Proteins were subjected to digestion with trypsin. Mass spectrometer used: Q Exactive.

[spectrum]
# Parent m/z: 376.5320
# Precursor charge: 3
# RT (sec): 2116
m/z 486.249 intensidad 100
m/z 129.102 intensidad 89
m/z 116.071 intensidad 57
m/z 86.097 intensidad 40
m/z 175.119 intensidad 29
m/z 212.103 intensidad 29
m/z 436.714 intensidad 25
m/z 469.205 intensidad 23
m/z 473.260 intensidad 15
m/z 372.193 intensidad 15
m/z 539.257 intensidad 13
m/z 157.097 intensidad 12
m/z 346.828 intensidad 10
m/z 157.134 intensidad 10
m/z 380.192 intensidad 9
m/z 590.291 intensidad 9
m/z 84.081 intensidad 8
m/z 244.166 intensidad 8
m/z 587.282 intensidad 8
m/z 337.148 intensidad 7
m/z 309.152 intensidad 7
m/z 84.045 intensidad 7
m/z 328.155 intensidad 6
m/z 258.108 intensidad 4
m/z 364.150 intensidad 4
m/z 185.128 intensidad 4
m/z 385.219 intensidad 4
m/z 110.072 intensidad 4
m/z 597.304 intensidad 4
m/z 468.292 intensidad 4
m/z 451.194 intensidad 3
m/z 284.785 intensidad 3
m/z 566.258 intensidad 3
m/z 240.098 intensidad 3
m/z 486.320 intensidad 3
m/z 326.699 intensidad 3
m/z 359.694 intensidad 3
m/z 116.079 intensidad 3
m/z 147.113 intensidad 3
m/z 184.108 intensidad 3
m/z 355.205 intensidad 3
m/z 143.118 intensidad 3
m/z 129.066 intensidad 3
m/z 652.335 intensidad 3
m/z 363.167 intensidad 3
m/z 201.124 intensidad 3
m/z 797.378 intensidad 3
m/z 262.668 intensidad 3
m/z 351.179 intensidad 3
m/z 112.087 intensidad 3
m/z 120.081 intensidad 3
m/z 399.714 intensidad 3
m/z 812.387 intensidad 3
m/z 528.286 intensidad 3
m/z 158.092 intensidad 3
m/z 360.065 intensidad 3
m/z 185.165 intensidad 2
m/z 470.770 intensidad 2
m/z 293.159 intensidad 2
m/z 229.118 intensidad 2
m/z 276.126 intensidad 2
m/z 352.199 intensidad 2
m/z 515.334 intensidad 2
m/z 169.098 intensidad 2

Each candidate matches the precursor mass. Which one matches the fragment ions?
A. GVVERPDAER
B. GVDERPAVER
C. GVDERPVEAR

A, namely GVVERPDAER. Count of matched b and y ions: 6 for A, 3 for B and 3 for C.

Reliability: secure
Peak assignments: 84.045 -> immonium E-H2O, 112.087 -> immonium R-NH3, 129.102 -> a(2), 157.097 -> b(2), 158.092 -> y(1)-NH3, 175.119 -> y(1), 201.124 -> internal-VE-CO, 229.118 -> internal-VE, 372.193 -> y(6)(2+), 385.219 -> internal-VER, 436.714 -> y(7)(2+), 486.249 -> y(8)(2+), 587.282 -> y(5)